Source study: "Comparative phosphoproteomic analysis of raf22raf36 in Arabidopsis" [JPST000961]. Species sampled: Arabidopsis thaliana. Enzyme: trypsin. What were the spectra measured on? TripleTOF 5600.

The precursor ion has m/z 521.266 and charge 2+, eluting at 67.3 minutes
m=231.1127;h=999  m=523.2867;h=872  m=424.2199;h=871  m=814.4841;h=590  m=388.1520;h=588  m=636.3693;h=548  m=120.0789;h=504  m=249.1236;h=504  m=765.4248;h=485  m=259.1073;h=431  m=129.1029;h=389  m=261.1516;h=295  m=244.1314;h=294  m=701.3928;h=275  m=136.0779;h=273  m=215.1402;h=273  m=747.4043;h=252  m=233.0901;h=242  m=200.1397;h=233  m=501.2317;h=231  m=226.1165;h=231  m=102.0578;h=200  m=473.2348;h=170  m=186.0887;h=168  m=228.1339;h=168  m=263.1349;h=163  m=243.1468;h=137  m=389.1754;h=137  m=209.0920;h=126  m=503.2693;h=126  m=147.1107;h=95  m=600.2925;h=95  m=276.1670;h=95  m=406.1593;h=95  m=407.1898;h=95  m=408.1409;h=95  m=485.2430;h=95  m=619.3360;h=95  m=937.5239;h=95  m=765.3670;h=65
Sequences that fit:
#1 EFELVYNK (confidence 99%)
Mods: none
Molecular formula: C49H72N10O15
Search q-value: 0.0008
Source protein: ATP synthase subunit delta, chloroplastic (ATPD, Q9SSS9)
Protein positions: 141-148
Species: Arabidopsis thaliana
Order taken from the database: E1-F2
Peaks accounted for:
m=231.1127;h=999(none)  m=523.2867;h=872(y4+)  m=424.2199;h=871(y3+)  m=814.4841;h=590(none)  m=388.1520;h=588(b3-H2O+)  m=636.3693;h=548(y5+)  m=120.0789;h=504(imm. F)  m=249.1236;h=504(a2+)  m=765.4248;h=485(y6+)  m=259.1073;h=431(b2-H2O+)  m=129.1029;h=389(y1-H2O+)  m=261.1516;h=295(y2+)  m=244.1314;h=294(y2-NH3+)  m=701.3928;h=275(none)  m=136.0779;h=273(imm. Y)  m=215.1402;h=273(none)  m=747.4043;h=252(y6-H2O+)  m=233.0901;h=242(none)  m=200.1397;h=233(none)  m=501.2317;h=231(b4-H2O+)  m=226.1165;h=231(none)  m=102.0578;h=200(none)  m=473.2348;h=170(none)  m=186.0887;h=168(none)  m=228.1339;h=168(none)  m=263.1349;h=163(none)  m=243.1468;h=137(none)  m=389.1754;h=137(none)  m=209.0920;h=126(none)  m=503.2693;h=126(none)  m=147.1107;h=95(y1+)  m=600.2925;h=95(b5-H2O+)  m=276.1670;h=95(none)  m=406.1593;h=95(b3+)  m=407.1898;h=95(y3-NH3+)  m=408.1409;h=95(none)  m=485.2430;h=95(none)  m=619.3360;h=95(y5-NH3+)  m=937.5239;h=95(none)  m=765.3670;h=65(none)